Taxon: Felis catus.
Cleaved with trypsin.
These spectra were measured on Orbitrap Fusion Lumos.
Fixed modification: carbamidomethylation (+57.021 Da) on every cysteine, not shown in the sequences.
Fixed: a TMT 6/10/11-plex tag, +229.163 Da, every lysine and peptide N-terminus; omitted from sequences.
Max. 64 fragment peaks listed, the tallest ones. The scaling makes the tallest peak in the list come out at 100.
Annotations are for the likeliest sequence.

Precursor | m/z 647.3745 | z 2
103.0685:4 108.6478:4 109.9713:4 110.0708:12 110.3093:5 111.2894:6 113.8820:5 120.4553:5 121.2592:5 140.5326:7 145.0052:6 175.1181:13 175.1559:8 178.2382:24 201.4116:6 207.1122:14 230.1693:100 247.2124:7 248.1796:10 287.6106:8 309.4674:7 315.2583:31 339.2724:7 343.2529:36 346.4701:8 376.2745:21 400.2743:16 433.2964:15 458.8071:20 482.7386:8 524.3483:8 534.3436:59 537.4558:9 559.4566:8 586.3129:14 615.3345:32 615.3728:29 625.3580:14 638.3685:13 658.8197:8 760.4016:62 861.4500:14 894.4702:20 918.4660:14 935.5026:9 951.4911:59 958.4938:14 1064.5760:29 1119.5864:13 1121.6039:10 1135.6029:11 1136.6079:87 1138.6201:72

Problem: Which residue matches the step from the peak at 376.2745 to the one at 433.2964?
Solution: Spacing 57.0219 -> glycine (G), residue mass 57.0215.

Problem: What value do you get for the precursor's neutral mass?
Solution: From (m/z − 1.00728) × 2 we get 1292.734 Da.

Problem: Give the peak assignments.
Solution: {"intact tag": 230.1693, "b6": 760.4016, "y3": 534.3436, "y8": 951.4911, "b1": 343.2529, "a1": 315.2583, "y1": 376.2745, "y7": 894.4702, "b2": 400.2743, "y2": 433.2964, "b8": 918.4660, "b7": 861.4500, "precursor-H2O(2+)": 638.3685}

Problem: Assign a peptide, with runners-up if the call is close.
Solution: IGGSTDTGK (almost certain, 99%)

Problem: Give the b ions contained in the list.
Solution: b1, b2, b6, b7 and b8.

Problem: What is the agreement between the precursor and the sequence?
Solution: Calculation gives m/z 647.3744, hence an error of +0.2 ppm.

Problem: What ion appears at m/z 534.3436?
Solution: The annotation at m/z 534.3436 is y3, which stands for the last 3 residues (TGK), charge 1+.